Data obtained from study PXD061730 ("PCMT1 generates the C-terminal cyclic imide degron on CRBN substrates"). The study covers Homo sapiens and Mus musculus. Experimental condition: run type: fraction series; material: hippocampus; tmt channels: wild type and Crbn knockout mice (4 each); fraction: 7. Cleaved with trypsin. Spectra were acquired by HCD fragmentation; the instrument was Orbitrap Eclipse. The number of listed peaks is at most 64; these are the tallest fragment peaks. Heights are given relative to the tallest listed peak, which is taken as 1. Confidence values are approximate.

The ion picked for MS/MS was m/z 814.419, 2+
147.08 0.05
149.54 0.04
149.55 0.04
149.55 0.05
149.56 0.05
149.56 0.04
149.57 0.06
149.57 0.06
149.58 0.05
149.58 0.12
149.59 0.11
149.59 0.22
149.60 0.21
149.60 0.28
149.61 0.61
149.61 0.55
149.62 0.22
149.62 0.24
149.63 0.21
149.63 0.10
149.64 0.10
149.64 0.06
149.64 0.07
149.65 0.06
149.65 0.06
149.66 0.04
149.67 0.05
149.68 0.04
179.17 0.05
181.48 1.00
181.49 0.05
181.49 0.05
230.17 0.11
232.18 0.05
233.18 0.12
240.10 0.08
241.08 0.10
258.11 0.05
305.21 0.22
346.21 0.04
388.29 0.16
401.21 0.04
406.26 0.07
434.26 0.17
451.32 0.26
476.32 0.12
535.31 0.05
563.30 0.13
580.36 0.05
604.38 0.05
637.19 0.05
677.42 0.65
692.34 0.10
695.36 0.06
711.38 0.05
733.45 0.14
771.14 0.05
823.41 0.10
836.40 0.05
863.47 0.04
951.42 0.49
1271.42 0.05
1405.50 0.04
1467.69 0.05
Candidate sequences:
#1 [+304.2071]-EEEGSDPEK[+304.2071] [99%]
Modified residues: a TMTpro tag on the N-terminus and a TMTpro tag on K9 | Molecular formula: C56[13C]14H112N12[15N]4O27 | Calculated monoisotopic mass: 1626.8234 Da | Intensity explained: 26% | Species: Mus musculus
Assignments: 305.21 cleaved tag; 406.26 a1; 434.26 b1; 451.32 y1; 535.31 a2; 563.30 b2; 580.36 y2; 677.42 y3; 692.34 b3; 836.40 b5; 951.42 b6